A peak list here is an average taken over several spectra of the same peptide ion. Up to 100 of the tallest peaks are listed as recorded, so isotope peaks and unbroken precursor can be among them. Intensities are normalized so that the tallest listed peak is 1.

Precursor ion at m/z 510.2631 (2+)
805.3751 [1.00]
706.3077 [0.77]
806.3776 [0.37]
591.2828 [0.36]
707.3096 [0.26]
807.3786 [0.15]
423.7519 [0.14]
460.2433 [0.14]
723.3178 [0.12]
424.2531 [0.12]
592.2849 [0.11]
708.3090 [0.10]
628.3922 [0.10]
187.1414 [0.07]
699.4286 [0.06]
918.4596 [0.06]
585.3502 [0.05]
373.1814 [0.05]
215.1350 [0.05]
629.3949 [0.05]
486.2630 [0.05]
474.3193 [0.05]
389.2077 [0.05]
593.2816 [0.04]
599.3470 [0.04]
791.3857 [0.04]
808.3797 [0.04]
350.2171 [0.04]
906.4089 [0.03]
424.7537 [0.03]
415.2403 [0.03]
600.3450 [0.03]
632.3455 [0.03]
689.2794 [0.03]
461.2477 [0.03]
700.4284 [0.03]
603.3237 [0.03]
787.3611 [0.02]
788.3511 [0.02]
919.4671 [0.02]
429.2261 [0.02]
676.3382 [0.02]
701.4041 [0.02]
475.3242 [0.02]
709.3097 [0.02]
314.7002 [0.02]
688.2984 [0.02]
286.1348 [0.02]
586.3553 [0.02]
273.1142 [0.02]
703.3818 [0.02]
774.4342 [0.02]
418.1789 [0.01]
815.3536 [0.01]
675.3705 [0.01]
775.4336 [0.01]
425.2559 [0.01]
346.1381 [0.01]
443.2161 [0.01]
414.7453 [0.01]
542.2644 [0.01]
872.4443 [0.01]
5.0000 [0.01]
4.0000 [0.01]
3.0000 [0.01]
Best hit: TLVDMAVDR (confidence 99%)
PTMs: none | Elemental formula: C42H74N12O15S | Intensity explained: 74% | Stretches of unproven order: V7-R9
Ion assignments:
  187.1414 a(2)
  215.1350 b(2)
  273.1142 y(2)-NH3
  286.1348 internal AVD
  346.1381 internal VDM
  389.2077 y(3)
  429.2261 b(4)
  443.2161 y(4)-NH3
  460.2433 y(4)
  461.2477 y(4) iso1
  591.2828 y(5)
  592.2849 y(5) iso1
  593.2816 y(5) iso2
  688.2984 y(6)-H2O
  689.2794 y(6)-NH3
  706.3077 y(6)
  707.3096 y(6) iso1
  708.3090 y(6) iso2
  709.3097 y(6) iso3
  787.3611 y(7)-H2O
  788.3511 y(7)-NH3
  805.3751 y(7)
  806.3776 y(7) iso1
  807.3786 y(7) iso2
  808.3797 y(7) iso3
  918.4596 y(8)
  919.4671 y(8) iso1

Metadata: Sample from Zea mays. Acquired with CID fragmentation.